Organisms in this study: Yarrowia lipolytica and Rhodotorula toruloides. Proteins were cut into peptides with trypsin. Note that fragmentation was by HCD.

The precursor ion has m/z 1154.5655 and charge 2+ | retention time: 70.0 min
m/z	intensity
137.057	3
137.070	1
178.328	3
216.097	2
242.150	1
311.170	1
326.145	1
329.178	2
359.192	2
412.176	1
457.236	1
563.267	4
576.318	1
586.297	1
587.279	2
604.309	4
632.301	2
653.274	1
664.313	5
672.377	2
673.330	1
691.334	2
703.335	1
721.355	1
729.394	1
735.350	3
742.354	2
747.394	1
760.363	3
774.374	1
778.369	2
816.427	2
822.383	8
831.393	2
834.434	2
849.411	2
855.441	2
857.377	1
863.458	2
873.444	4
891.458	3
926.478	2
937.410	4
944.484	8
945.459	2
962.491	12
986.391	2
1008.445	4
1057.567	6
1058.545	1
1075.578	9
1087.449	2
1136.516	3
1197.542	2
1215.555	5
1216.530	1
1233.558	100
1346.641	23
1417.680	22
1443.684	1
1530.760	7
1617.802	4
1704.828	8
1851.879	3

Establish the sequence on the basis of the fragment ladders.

Converting the precursor at m/z 1154.5655 (2+) to neutral mass gives 2307.116 Da.

y series, reading in from the C-terminus, initial value water plus a proton (19.018):
y ion 563.267: +544.249 = a stretch that the mass alone does not identify
y ion 664.313: +101.046 = T
y ion 735.350: +71.037 = A
y ion 822.383: +87.033 = S
y ion 937.410: +115.027 = D
y ion 1008.445: +71.035 = A
y ion 1136.516: +128.071 = Q
y ion 1233.558: +97.042 = P
y ion 1346.641: +113.083 = L/I
y ion 1417.680: +71.039 = A
y ion 1530.760: +113.080 = L/I
y ion 1617.802: +87.042 = S
y ion 1704.828: +87.026 = S
y ion 1851.879: +147.051 = F
Gap from the last y ion to MH+: 456.24 = a stretch that the mass alone does not identify

The b ions, taken from the N-terminus, build up from a proton (1.007):
b ion 242.150: +241.143 = a gap that could be L/I + Q
b ion 329.178: +87.028 = S
b ion 457.236: +128.058 = Q
b ion 604.309: +147.073 = F
b ion 691.334: +87.025 = S
b ion 778.369: +87.035 = S
b ion 891.458: +113.089 = L/I
b ion 962.491: +71.033 = A
b ion 1075.578: +113.087 = L/I

Sequence with mass gaps: [241.143]SQFSSLALPQADSAT[544.249]. L stands for leucine or isoleucine, which have the same mass.

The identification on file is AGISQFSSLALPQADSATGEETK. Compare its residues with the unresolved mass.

AGI weighs 241.143, for the gap of 241.143.
GEETK weighs 544.249, for the gap of 544.249.
Whole peptide: calculated 2307.123 Da, measured 2307.116.

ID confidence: confident, 99%
Peaks accounted for:
| m/z | ion |
|---|---|
| 563.27 | y5 |
| 664.31 | y6 +T |
| 735.35 | y7 +A |
| 822.38 | y8 +S |
| 937.41 | y9 +D |
| 1008.45 | y10 +A |
| 1136.52 | y11 +Q |
| 1233.56 | y12 +P |
| 1346.64 | y13 +L |
| 1417.68 | y14 +A |
| 1530.76 | y15 +L |
| 1617.80 | y16 +S |
| 1704.83 | y17 +S |
| 1851.88 | y18 +F |
| 242.15 | b3 +AGI |
| 329.18 | b4 +S |
| 457.24 | b5 +Q |
| 604.31 | b6 +F |
| 691.33 | b7 +S |
| 778.37 | b8 +S |
| 891.46 | b9 +L |
| 962.49 | b10 +A |
| 1075.58 | b11 +L |
| 359.19 | y3-H2O |
| 1215.56 | y12-H2O |
| 1216.53 | y12-NH3 |
| 311.17 | b4-H2O |
| 586.30 | b6-H2O |
| 587.28 | b6-NH3 |
| 673.33 | b7-H2O |
| 760.36 | b8-H2O |
| 873.44 | b9-H2O |
| 944.48 | b10-H2O |
| 945.46 | b10-NH3 |
| 1057.57 | b11-H2O |
| 1058.55 | b11-NH3 |
| 863.46 | a9 |
| 216.10 | SQ internal |